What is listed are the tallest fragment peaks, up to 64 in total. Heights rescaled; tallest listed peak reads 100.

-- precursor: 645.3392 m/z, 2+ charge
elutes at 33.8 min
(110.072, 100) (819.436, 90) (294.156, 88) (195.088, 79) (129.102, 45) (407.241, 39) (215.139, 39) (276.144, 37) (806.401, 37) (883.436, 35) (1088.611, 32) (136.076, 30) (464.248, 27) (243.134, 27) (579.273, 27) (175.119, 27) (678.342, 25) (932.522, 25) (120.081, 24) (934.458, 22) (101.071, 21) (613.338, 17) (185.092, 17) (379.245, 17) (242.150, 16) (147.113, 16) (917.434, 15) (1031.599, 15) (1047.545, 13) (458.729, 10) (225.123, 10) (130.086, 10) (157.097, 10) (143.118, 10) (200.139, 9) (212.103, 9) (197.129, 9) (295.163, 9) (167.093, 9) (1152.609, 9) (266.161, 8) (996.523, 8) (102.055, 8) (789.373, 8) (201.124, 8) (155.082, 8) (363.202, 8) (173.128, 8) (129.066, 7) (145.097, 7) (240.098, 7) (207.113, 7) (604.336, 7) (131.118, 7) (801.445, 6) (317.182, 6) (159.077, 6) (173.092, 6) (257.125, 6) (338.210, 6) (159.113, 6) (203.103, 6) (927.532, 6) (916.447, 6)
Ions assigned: {"175.119": "y(1)", "883.436": "y(7)", "996.523": "y(8)", "1152.609": "y(10)", "195.088": "b(2)", "294.156": "b(3)", "407.241": "b(4)", "819.436": "y(7)-CH4SO", "932.522": "y(8)-CH4SO", "1088.611": "y(10)-CH4SO", "276.144": "b(3)-H2O", "167.093": "a(2)", "266.161": "a(3)", "379.245": "a(4)", "613.338": "parent-CH4SO++", "110.072": "immonium H", "136.076": "immonium Y"}
Assignment: HGVIPLSTYM(+15.99)R
Estimated confidence: 99%
Alternatives: -
Elemental formula: C57H92N16O16S
Calculated monoisotopic mass: 1288.6598 Da
Precursor error: +3.1 ppm
Explained intensity: 51%
Organism: Drosophila melanogaster
Order not fixed by the main ion series: P5-M10

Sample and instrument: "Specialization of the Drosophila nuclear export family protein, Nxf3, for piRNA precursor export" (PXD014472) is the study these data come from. Sample species: Drosophila melanogaster. Sample conditions: strain: w1118; material: ovary; genotype: wild type (control); time: 3-5 days old; treatment: Nxf3 immunoprecipitation; extract: anti-Nxf3 immunoprecipitate, on-bead trypsin digest. Proteolysis: trypsin. Instrument: Q Exactive HF; fragmentation: HCD.